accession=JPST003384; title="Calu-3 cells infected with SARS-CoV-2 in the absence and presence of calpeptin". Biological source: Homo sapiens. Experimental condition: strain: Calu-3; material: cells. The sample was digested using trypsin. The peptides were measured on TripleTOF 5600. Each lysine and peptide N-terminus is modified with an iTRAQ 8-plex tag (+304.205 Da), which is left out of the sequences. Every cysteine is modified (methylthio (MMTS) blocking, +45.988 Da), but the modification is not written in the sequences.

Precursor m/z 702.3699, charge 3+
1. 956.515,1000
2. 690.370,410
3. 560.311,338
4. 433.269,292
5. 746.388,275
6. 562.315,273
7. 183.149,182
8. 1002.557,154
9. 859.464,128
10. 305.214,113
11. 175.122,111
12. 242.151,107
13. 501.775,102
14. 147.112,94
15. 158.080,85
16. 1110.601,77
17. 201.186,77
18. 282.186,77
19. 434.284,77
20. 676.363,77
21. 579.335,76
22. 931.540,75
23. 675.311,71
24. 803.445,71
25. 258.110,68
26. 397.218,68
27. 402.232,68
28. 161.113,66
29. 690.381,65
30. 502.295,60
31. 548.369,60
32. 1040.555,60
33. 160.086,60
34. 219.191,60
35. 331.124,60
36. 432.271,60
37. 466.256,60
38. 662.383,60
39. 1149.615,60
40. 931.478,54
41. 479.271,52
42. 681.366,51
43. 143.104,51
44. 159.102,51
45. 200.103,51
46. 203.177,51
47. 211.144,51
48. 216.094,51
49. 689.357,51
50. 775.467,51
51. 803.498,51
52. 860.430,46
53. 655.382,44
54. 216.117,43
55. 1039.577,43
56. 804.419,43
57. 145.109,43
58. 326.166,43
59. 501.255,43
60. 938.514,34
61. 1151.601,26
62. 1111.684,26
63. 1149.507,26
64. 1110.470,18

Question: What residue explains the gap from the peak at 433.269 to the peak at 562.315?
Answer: Observed difference: 129.046. Matching residue: glutamate (E). Residue mass: 129.043.

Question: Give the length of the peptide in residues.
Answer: Length: 16 residues.

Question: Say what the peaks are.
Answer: 175.122 [y1] | 560.311 [y5] | 746.388 [y7] | 859.464 [y8] | 956.515 [y9] | 433.269 [b1] | 562.315 [b2] | 690.370 [b3] | 803.445 [b4] | 1002.557 [b6] | 938.514 [y9-H2O] | 662.383 [a3] | 775.467 [a4] | 183.149 [int. PL-CO] | 200.103 [int. QA] | 211.144 [int. PL] | 242.151 [int. QI] | 258.110 [int. EQ] | 331.124 [int. DSQ] | 305.214 [cleaved tag]

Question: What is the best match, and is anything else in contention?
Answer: QEQIQAM[Oxidation]PLADSQAVR (confident)

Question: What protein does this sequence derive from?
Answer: Plectin (PLEC, Q15149), residues 1367 to 1382.

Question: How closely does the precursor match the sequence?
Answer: Compared with the calculated m/z (702.3703), the error amounts to -0.5 ppm.

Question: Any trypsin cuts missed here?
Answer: No missed cleavages.

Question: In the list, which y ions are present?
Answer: y1, y5, y7, y8 and y9.